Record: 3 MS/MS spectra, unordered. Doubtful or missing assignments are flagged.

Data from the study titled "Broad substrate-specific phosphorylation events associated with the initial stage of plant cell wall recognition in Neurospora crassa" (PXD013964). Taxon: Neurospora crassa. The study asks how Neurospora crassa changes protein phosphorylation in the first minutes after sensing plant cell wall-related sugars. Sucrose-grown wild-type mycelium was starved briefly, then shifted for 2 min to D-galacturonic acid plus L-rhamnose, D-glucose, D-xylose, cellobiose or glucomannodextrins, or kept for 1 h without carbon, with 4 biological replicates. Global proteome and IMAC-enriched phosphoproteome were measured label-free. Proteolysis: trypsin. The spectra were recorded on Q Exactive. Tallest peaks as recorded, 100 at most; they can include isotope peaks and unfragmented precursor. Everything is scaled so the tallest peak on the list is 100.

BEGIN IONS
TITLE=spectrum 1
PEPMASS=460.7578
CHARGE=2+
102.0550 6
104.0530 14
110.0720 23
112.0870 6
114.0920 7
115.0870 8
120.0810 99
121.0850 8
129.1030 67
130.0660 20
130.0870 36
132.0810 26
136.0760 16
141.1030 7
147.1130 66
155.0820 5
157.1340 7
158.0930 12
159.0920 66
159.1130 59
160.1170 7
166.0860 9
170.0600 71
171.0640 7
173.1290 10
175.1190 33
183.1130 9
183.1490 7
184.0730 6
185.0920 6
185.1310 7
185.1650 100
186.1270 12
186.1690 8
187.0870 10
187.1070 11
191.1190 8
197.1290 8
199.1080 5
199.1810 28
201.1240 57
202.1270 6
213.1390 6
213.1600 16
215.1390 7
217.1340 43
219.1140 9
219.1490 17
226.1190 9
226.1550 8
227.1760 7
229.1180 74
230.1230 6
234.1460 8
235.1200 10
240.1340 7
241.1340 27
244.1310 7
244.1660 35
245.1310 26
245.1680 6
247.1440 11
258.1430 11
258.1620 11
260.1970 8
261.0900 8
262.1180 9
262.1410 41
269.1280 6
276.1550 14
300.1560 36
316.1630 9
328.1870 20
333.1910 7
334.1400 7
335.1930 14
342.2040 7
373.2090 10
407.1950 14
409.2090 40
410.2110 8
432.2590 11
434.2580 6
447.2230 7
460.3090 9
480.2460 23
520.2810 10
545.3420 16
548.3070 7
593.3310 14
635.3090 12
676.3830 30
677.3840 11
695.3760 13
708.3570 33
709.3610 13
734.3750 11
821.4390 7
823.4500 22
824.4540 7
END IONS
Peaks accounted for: 120.0810 = immonium F | 121.0850 = immonium F M+1 | 129.1030 = y1-H2O | 130.0870 = y1-NH3 | 147.1130 = y1 | 185.1650 = a2 | 186.1690 = a2 M+1 | 213.1600 = b2 | 244.1310 = y2-H2O | 262.1410 = y2 | 300.1560 = internal DLA | 328.1870 = b3 | 334.1400 = internal AFD | 342.2040 = internal IDL | 409.2090 = y3 | 410.2110 = y3 M+1 | 447.2230 = internal DLAF | 480.2460 = y4 | 593.3310 = y5 | 708.3570 = y6 | 709.3610 = y6 M+1 | 821.4390 = y7
Best hit: VIDLAFDK (99%)
Mods: none; Chemical formula: C43H69N9O13; Calculated mass: 919.5015 Da; Precursor neutral mass: 919.501 Da; Stretches of unproven order: none

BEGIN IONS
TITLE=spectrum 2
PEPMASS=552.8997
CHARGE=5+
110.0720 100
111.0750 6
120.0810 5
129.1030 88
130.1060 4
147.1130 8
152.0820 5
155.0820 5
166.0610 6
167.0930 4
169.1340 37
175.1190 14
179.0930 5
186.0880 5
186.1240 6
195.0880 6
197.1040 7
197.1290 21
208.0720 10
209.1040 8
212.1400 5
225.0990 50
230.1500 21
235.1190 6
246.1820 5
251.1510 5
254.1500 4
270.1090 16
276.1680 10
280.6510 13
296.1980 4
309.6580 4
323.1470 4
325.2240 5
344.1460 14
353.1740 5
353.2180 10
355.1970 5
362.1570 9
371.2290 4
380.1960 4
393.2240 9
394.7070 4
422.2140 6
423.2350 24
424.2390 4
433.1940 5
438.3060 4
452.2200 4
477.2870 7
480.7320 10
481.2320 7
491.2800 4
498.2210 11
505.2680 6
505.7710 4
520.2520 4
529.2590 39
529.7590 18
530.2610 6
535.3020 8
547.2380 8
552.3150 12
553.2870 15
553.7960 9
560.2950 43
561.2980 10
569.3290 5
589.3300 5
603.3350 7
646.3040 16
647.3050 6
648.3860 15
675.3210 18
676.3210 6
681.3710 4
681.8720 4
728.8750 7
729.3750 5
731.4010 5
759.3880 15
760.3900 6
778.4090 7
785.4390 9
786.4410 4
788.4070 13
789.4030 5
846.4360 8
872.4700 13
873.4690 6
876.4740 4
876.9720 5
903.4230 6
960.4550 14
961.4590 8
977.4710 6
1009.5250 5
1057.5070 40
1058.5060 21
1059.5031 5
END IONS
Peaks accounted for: 110.0720 = immonium H | 111.0750 = immonium H M+1 | 120.0810 = immonium F | 155.0820 = internal PG | 169.1340 = internal PV-CO | 175.1190 = y1 | 186.0880 = internal AN | 197.1040 = a2 | 197.1290 = internal PV | 209.1040 = internal HA | 212.1400 = internal TK-H2O | 225.0990 = b2 | 230.1500 = internal TK | 235.1190 = internal HP | 251.1510 = internal IH | 270.1090 = internal PGD | 276.1680 = y2 | 280.6510 = y4(2+) | 296.1980 = internal PVV | 323.1470 = internal HAN | 344.1460 = b3-H2O | 353.1740 = y9(3+) | 353.2180 = internal PVVG | 362.1570 = b3 | 371.2290 = internal VGLT | 380.1960 = b7(2+) | 394.7070 = y6(2+) | 422.2140 = internal HANV | 423.2350 = y3 | 424.2390 = y3 M+1 | 433.1940 = b4 | 452.2200 = y7(2+) | 480.7320 = y8(2+) | 481.2320 = y8(2+) M+1 | 498.2210 = internal PGDID | 505.2680 = b9(2+) | 505.7710 = b9(2+) M+1 | 520.2520 = y9-H2O(2+) | 529.2590 = y9(2+) | 529.7590 = y9(2+) M+1 | 530.2610 = y9(2+) M+2 | 547.2380 = b5 | 560.2950 = y4 | 561.2980 = y4 M+1 | 603.3350 = b11(2+) | 646.3040 = b6 | 647.3050 = b6 M+1 | 675.3210 = y5 | 676.3210 = y5 M+1 | 681.3710 = b13(2+) | 681.8720 = b13(2+) M+1 | 728.8750 = y13(2+) | 729.3750 = y13(2+) M+1 | 759.3880 = b7 | 760.3900 = b7 M+1 | 778.4090 = y14(2+) | 788.4070 = y6 | 872.4700 = b8 | 873.4690 = b8 M+1 | 876.4740 = y16(2+) | 876.9720 = y16(2+) M+1 | 903.4230 = y7 | 960.4550 = y8 | 961.4590 = y8 M+1 | 1009.5250 = b9 | 1057.5070 = y9 | 1058.5060 = y9 M+1 | 1059.5031 = y9 M+2
Best hit: SHHANVLIHPVVGLTKPGDIDHFTR (99%)
Mods: none; Chemical formula: C124H194N38O34; Calculated mass: 2759.4620 Da; Precursor neutral mass: 2759.462 Da; Stretches of unproven order: S1-H2, P10-V11, L14-K16

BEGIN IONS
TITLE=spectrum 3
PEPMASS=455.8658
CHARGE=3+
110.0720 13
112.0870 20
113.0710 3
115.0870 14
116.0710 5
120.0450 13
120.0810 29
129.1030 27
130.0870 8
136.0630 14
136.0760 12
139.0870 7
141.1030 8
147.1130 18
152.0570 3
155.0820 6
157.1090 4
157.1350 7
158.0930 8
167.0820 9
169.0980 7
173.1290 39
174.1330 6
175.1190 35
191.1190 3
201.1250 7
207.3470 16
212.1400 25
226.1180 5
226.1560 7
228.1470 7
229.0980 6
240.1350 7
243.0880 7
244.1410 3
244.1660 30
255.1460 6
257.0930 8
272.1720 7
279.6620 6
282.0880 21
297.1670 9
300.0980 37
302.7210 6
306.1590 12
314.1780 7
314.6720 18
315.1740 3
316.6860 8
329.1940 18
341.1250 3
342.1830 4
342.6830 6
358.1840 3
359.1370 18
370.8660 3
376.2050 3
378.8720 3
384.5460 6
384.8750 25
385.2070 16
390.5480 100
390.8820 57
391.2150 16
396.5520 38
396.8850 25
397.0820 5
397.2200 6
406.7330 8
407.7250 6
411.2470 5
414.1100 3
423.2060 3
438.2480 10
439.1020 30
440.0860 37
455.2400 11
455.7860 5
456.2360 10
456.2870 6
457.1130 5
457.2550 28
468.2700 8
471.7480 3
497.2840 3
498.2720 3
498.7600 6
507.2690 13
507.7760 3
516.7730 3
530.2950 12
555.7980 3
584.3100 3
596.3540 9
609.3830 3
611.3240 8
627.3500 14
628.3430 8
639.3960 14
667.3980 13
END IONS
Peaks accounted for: 112.0870 = immonium R-NH3 | 120.0810 = immonium F | 157.1090 = y1-H2O | 158.0930 = y1-NH3 | 175.1190 = y1 | 228.1470 = b2 | 255.1460 = y2-NH3 | 272.1720 = y2 | 297.1670 = b3-H3PO4 | 316.6860 = y5(2+) | 329.1940 = y3 | 423.2060 = parent-H3PO4(3+) | 468.2700 = y4-NH3
Best hit: RAS[+79.9663]TAS[+79.9663]FRGPR (75%) or RAS[+79.9663]T[+79.9663]ASFRGPR (10%)
Localization is not certain.
Precursor neutral mass: 1364.576 Da